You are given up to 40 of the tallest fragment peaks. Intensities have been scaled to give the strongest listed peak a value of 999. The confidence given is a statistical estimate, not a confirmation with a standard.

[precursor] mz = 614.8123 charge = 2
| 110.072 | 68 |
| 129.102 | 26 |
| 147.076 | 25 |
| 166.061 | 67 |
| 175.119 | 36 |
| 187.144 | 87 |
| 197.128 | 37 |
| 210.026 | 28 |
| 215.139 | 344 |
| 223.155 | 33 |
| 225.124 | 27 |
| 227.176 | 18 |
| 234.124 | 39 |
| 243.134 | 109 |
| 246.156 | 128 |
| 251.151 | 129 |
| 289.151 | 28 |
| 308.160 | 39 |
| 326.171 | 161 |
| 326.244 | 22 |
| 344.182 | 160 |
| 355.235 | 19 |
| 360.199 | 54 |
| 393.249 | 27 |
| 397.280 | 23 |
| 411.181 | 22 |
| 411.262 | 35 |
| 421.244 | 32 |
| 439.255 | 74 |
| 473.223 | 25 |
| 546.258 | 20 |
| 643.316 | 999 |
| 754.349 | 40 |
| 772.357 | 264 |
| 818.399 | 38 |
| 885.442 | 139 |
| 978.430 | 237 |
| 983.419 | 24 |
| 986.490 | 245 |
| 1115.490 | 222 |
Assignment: EITLEPADNAR
Probability: 0.99
Modifications: none | Chemical formula: C51H85N15O20 | Intensity explained: 67% | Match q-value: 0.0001 | Protein match: PhoH-like protein (ybeZ, P0A9K5) | Residues: 7-17 | Organism: Escherichia coli | Residues whose order the peaks leave open: E1-I2, A7-D8
Peak annotations: y1+ = 175.119 | y2+ = 246.156 | y3+ = 360.199 | y5+ = 546.258 | y6+ = 643.316 | y7+ = 772.357 | y8+ = 885.442 | y9+ = 986.490 | b2+ = 243.134 | b3+ = 344.182 | y7-H2O+ = 754.349 | b2-H2O+ = 225.124 | b3-H2O+ = 326.171 | b4-H2O+ = 439.255 | a2+ = 215.139

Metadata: The sample analysed here came from Escherichia coli. Protease for the digest: trypsin. Acquisition instrument: Q Exactive Plus. The software merged each recognised isotope cluster into one peak at charge 1.